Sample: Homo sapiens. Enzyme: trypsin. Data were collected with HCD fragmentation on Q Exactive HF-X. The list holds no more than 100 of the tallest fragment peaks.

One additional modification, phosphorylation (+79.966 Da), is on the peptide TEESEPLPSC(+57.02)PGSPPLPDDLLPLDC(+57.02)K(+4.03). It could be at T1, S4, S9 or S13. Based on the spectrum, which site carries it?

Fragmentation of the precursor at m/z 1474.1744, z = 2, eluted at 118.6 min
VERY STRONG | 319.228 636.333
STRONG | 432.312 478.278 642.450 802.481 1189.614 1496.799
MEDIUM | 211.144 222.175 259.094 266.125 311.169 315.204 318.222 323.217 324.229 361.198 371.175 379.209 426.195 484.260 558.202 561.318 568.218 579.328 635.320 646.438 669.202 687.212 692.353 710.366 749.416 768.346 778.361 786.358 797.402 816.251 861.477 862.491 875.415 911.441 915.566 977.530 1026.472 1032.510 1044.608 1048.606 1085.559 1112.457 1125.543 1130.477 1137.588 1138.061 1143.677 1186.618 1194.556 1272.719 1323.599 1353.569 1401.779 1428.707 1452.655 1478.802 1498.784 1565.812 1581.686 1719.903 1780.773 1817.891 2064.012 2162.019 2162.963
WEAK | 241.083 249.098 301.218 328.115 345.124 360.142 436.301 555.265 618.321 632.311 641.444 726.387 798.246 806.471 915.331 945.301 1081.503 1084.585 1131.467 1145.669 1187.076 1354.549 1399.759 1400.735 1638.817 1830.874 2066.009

Site = S13; peptide = TEESEPLPSC(+57.02)PGS(+79.97)PPLPDDLLPLDC(+57.02)K(+4.03). b(10)+ at 1130.477 and y(16)+ at 1817.891 will fit S13 but will not fit S9. b(7)+ at 786.358, b(10)+ at 1130.477 and y(16)+ at 1817.891 will fit S13 but will not fit S4. The ions b(7)+ at 786.358, b(10)+ at 1130.477 and y(16)+ at 1817.891 fit S13 and not T1.

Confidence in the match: very strong, 99%
Peak assignments:
- y(5)+, 636.333
- y(13)+, 1496.799
- y(10)+, 1189.614
- y(2)+, 311.169
- y(16)-H3PO4+, 1719.903
- y(19)-H3PO4+, 2064.012
- y(19)-H3PO4++, 1032.510
- y(6)+, 749.416
- y(21)-H3PO4++, 1137.588
- b(7)+, 786.358
- y(3)+, 426.195
- y(7)+, 862.491
- b(7)-H2O+, 768.346
- b(5)-H2O+, 558.202
- y(16)+, 1817.891
- y(8)+, 977.530
- y(20)++, 1138.061
- b(10)+, 1130.477
- b(13)-H3PO4+, 1353.569
- y(19)+, 2162.019
- int(LLP), 324.229
- b(10)-H2O+, 1112.457
- y(13)-H2O+, 1478.802
- y(14)-H3PO4+, 1565.812
- y(5)-H2O+, 618.321
- y(12)+, 1399.759
- int(PDD), 328.115
- b(3)+, 360.142
- int(PLPSC(+57.02)), 555.265
- y(19)++, 1081.503
- int(PSC(+57.02)), 345.124